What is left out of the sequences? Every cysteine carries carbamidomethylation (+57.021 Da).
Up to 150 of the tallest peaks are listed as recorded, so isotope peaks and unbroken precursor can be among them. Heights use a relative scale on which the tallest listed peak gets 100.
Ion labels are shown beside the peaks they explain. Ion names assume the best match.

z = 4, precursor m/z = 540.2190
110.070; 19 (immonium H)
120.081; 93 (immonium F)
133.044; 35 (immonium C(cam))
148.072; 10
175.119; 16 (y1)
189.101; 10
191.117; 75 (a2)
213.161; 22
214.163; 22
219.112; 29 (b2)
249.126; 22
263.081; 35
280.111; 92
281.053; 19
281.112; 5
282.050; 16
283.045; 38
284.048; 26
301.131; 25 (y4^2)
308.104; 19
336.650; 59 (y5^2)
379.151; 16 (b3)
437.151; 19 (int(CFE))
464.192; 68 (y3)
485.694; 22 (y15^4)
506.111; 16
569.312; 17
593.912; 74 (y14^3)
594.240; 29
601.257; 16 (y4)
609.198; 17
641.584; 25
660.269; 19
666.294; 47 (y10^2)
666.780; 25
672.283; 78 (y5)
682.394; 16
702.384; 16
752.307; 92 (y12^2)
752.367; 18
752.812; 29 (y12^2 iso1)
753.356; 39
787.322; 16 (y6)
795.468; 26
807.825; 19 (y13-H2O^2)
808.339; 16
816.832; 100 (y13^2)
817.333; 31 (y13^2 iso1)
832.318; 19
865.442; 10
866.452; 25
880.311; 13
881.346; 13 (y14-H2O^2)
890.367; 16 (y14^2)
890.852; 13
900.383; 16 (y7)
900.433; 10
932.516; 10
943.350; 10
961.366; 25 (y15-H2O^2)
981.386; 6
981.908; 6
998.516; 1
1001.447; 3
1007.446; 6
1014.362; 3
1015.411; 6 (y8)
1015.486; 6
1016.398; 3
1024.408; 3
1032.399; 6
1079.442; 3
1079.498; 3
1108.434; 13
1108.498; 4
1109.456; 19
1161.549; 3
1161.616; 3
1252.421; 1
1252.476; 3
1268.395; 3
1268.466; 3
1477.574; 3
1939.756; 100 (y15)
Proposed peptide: AFCFEGDCRDLDAHCER
ID confidence: 0.99
Modified residues: only the fixed ones | Formula: C87H128N28O31S3 | Theoretical neutral mass: 2156.8462 Da | Explained intensity: 58% | Bonds covered: 12 of 16 | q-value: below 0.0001 | Stretches of unproven order: A1-F2, G6-D7, C8-R9, C15-E16

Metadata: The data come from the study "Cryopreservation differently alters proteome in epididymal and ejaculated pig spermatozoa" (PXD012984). Sample from Sus scrofa domesticus. Sample details: material: spermatozoa. Proteins were proteolysed with trypsin. Instrument: TripleTOF 5600.